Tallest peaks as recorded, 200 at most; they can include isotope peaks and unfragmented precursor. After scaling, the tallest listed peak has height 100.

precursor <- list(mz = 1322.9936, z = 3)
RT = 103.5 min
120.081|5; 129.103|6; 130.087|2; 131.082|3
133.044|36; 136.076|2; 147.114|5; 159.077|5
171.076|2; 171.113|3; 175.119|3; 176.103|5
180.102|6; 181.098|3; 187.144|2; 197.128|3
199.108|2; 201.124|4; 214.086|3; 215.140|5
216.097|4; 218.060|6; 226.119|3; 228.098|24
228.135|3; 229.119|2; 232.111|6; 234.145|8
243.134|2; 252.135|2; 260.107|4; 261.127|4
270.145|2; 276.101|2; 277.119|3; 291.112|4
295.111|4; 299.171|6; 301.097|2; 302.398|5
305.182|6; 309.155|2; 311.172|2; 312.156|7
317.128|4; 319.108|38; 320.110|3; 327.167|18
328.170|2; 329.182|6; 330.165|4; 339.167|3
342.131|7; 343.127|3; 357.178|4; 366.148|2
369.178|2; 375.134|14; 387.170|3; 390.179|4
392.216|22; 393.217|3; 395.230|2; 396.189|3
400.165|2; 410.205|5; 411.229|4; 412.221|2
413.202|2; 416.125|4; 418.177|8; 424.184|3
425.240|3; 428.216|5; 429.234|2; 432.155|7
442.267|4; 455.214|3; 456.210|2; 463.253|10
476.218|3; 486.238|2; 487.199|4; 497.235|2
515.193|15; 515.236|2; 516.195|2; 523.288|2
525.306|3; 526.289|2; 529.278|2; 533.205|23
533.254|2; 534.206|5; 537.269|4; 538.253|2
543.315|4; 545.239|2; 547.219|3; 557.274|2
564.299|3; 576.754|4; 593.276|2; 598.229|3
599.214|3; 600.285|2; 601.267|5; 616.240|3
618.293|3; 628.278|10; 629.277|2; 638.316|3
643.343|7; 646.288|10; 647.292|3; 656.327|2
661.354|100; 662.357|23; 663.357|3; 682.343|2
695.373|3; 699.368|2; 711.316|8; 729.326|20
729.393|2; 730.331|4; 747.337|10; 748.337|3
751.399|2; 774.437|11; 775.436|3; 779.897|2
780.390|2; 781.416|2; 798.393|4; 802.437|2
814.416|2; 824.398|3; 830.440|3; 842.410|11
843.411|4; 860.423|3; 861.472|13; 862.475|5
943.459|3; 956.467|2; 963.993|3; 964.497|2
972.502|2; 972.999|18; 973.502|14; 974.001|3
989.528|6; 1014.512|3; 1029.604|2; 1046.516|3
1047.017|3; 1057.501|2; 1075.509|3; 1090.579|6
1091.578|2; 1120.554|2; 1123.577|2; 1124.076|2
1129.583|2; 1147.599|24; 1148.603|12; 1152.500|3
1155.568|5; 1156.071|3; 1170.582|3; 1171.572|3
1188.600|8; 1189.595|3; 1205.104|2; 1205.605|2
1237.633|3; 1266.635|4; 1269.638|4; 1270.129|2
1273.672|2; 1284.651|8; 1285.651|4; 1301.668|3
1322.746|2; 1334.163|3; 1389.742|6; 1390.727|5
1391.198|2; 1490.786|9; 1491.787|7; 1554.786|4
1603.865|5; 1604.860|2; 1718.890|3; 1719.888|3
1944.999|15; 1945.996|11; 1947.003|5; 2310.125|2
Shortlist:
1) TGC(cam)VDLTITNLLEGAVAFM(ox)PEDITK(gg)GTQSLPTASASK (prob. 0.99)
Formula: C169H280N44O61S2; Calculated monoisotopic mass: 3965.9602 Da; Mass error: -0.3 ppm; Explained intensity: 76%; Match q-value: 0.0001
Interpreted peaks: immonium F at 120.081, y1-18 at 129.103, y1-17 at 130.087, a2 at 131.082, immonium C(cam) at 133.044, y1 at 147.114, b2 at 159.077, int AV at 171.113, int PT-18 at 181.098, int LT-28 at 187.144, int LT-18 at 197.128, int PT at 199.108, int SL at 201.124, int LT at 215.140, int TN at 216.097, int GC(cam) at 218.060, int NL at 228.135, int DL at 229.119, int C(cam)V-28 at 232.111, y2 at 234.145, int LE at 243.134, int PTA-18 at 252.135, int C(cam)V at 260.107, int PTA at 270.145, a3 at 291.112, int FM(ox) at 295.111, int GAVA at 299.171, b3-18 at 301.097, y3 at 305.182, int ITN-18 at 311.172, int DLT-18 at 312.156, int GC(cam)V at 317.128, b3 at 319.108, b3 M+1 at 320.110, int ITN at 329.182, int DLT at 330.165, int PED at 342.131, int EGAV at 357.178, int AFM(ox) at 366.148, int C(cam)VD at 375.134, a4 at 390.179, y4 at 392.216, y4 M+1 at 393.217, b4-18 at 400.165, b4 at 418.177, int PTASA at 428.216, int VDLT at 429.234, int GC(cam)VD at 432.155, int ITNL at 442.267, int PEDI at 455.214, y5 at 463.253, b5-18 at 515.193, b5-18 M+1 at 516.195, int K(gg)GTQ at 529.278, b5 at 533.205, b5 M+1 at 534.206, y6 at 564.299, a6 at 618.293, b6-18 at 628.278, b6-18 M+1 at 629.277, y7-18 at 643.343, b6 at 646.288, b6 M+1 at 647.292, y7 at 661.354, y7 M+1 at 662.357, y7 M+2 at 663.357, y13^2 at 695.373, b7-18 at 729.326, b7-18 M+1 at 730.331, b7 at 747.337, b7 M+1 at 748.337, y8 at 774.437, y8 M+1 at 775.436, y15^2 at 802.437, b8-18 at 842.410, b8-18 M+1 at 843.411, b8 at 860.423, y9 at 861.472, y9 M+1 at 862.475, b9-18 at 943.459, y18-18^2 at 963.993, y18-18^2 M+1 at 964.497, y10-17 at 972.502, y18^2 at 972.999, y18^2 M+1 at 973.502, y18^2 M+2 at 974.001, y10 at 989.528, y19-64^2 at 1014.512, y19^2 at 1046.516, y19^2 M+1 at 1047.017, b10-18 at 1057.501, b10 at 1075.509, y11 at 1090.579, y11 M+1 at 1091.578, y21-64^2 at 1123.577, y21-64^2 M+1 at 1124.076, y12-18 at 1129.583, y12 at 1147.599, y12 M+1 at 1148.603, y21^2 at 1155.568, y21^2 M+1 at 1156.071, b11-18 at 1170.582, b11-17 at 1171.572, b11 at 1188.600, b11 M+1 at 1189.595, y22^2 at 1205.104, y22^2 M+1 at 1205.605, b12-17 at 1284.651, b12-17 M+1 at 1285.651, prec-64^3 at 1301.668, y13 at 1389.742, y14 at 1490.786, y14 M+1 at 1491.787, y15 at 1603.865, y15 M+1 at 1604.860, y16 at 1718.890, y16 M+1 at 1719.888, y18 at 1944.999, y18 M+1 at 1945.996, y18 M+2 at 1947.003, y21 at 2310.125

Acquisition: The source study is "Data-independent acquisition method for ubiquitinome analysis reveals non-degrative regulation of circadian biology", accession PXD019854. This sample is of Homo sapiens origin. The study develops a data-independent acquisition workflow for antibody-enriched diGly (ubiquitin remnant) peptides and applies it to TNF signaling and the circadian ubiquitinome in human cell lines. Conditions of this sample: strain: U2OS; material: cells; treatment: MG132 (proteasome inhibitor); dose: 10 µM; time: 4 h; medium: DMEM with 10% fetal bovine serum; extract: diGly (K-ε-GG) antibody enrichment; fraction: pool P2. Protease used: trypsin. The peptide ions were fragmented by HCD; the mass spectrometer was Q Exactive.